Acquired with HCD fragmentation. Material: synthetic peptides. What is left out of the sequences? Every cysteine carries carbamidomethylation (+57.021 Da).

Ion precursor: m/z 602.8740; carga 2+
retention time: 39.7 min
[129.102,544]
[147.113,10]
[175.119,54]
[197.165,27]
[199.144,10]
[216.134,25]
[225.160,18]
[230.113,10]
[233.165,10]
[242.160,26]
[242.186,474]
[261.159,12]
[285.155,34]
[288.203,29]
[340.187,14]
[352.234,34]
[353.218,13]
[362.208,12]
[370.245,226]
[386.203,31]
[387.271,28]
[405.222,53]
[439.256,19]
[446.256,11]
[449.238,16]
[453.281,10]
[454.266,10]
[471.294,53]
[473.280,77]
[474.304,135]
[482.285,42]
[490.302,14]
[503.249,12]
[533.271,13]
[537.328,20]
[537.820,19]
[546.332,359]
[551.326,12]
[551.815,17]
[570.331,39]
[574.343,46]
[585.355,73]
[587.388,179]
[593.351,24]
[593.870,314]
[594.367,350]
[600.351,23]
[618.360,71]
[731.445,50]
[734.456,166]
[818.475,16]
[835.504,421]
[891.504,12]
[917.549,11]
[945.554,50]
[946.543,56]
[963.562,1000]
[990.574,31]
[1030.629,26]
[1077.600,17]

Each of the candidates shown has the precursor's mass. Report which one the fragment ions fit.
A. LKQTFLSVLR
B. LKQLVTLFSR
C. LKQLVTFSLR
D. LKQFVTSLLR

Answer: A (LKQTFLSVLR).

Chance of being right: 99%
Matched peaks: 963.56 y8 | 242.19 b2 | 835.50 y7 | 546.33 y9^2 | 594.37 precursor-NH3^2 | 593.87 precursor-H2O^2 | 370.25 b3 | 587.39 y5 | 734.46 y6 | 474.30 y4 | 473.28 y8-H2O^2 | 618.36 b5 | 946.54 y8-NH3 | 175.12 y1 | 471.29 b4 | 731.45 b6 | 945.55 y8-H2O | 482.29 y8^2 | 352.23 b3-H2O | 288.20 y2 | 387.27 y3 | 1030.63 b9 | 600.35 b5-H2O | 537.33 y9-H2O^2 | 537.82 y9-NH3^2 | 225.16 b2-NH3 | 449.24 TFLS internal | 818.48 b7 | 353.22 b3-NH3 | 261.16 FL internal | 362.21 TFL internal | 917.55 b8 | 454.27 b4-NH3 | 453.28 b4-H2O | 233.17 FL-CO internal | 230.11 QT internal